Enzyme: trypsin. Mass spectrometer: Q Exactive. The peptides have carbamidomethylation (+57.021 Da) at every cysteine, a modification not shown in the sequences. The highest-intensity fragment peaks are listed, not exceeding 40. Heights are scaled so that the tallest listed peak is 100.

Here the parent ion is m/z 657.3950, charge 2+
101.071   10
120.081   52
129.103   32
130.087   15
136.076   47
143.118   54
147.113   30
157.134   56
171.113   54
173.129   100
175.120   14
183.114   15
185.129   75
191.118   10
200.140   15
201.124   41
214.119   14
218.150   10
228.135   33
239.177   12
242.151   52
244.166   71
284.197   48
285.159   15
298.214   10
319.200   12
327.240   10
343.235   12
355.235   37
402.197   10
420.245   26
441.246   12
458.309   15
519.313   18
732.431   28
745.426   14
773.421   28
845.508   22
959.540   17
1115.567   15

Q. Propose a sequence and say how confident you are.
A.
1. IAGLNINVVTTAK (prob. 99%)

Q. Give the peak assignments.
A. 147.113: y_1, 218.150: y_2, 319.200: y_3, 420.245: y_4, 519.313: y_5, 732.431: y_7, 845.508: y_8, 959.540: y_9, 185.129: b_2, 242.151: b_3, 355.235: b_4, 129.103: y_1-H2O, 130.087: y_1-NH3, 200.140: y_2-H2O, 201.124: y_2-NH3, 157.134: a_2, 327.240: a_4, 285.159: internal-GLN, 441.246: internal-NINV

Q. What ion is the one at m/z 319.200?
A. Assignment for m/z 319.200: y_3, i.e. the last 3 residues (TAK), charge 1+.